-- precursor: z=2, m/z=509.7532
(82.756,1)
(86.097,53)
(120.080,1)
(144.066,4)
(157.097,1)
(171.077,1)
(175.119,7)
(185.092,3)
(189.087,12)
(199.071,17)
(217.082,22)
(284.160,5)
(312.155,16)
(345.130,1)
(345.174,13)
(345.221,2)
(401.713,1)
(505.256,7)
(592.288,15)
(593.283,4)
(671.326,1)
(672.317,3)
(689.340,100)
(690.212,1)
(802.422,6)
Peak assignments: 175.119 -> y1 | 345.221 -> y3 | 505.256 -> y4 | 592.288 -> y5 | 689.340 -> y6 | 345.174 -> y6^2 | 802.422 -> y7 | 401.713 -> y7^2 | 217.082 -> b2 | 671.326 -> y6-H2O | 672.317 -> y6-NH3 | 199.071 -> b2-H2O | 312.155 -> b3-H2O | 189.087 -> a2 | 157.097 -> internal PS-CO | 185.092 -> internal PS | 86.097 -> Imm-L/I
Assignment: DTLPSC(cam)AVR
Probability: 99%
PTMs: carbamidomethylation on C6
Molecular formula: C41H71N13O15S
Theoretical neutral mass: 1017.4913 Da
Bond coverage: 6 of 8
Protein: N-acetylmuramoyl-L-alanine amidase (PGLYRP2, Q96PD5)
Protein's organism: Homo sapiens
Measured neutral mass: 1017.492 Da
Order not shown by the fragments: D1-T2, A7-V8

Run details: Organism(s): Homo sapiens. Conditions of this sample: material: depleted plasma; treatment: adalimumab; clinical group: axial spondyloarthritis, responder. Cleavage enzyme: trypsin. The data come from Q Exactive HF.